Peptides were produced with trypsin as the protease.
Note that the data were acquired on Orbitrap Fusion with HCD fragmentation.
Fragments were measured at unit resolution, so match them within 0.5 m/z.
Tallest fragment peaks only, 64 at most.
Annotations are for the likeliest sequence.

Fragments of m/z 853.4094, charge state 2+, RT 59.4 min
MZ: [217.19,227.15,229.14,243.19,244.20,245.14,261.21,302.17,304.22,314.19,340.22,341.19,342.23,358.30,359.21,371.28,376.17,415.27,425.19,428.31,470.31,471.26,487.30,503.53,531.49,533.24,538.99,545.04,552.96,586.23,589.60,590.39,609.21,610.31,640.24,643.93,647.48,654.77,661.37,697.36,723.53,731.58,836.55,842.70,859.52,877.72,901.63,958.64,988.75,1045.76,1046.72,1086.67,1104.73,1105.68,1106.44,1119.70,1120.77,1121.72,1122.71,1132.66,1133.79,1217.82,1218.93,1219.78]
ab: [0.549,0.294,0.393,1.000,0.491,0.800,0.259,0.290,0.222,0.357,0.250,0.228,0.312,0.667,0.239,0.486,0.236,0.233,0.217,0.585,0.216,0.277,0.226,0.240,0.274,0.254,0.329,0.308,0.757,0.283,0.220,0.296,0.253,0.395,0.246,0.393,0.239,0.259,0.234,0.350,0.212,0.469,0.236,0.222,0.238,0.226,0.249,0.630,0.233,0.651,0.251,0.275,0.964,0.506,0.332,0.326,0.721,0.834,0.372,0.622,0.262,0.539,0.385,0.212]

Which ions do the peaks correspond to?
ion	m/z
y2	261.21
y3	376.17
b10²⁺	503.53
b11²⁺	552.96
b6	590.39
b7	647.48
b14²⁺	723.53
b9-H2O	859.52
b9	877.72
y8	958.64
b11-H2O	1086.67
b11	1104.73
b11 iso1	1105.68
b12	1217.82
b12 iso1	1218.93

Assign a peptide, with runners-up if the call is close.
SKDSGDGTEQVLLDEL
ID confidence: confident
Lower-ranked matches: none close

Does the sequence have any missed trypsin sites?
missed=1; after K2.

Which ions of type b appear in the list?
b6, b7, b9, b10, b11, b12 and b14.

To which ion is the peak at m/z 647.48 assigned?
m/z 647.48 = b7; the first 7 residues (SKDSGDG), charge 1+.

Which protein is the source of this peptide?
Glutathione S-transferase DHAR3, chloroplastic (DHAR3, Q8LE52), residues 158 to 173; it is shared, with other genes numbering 1.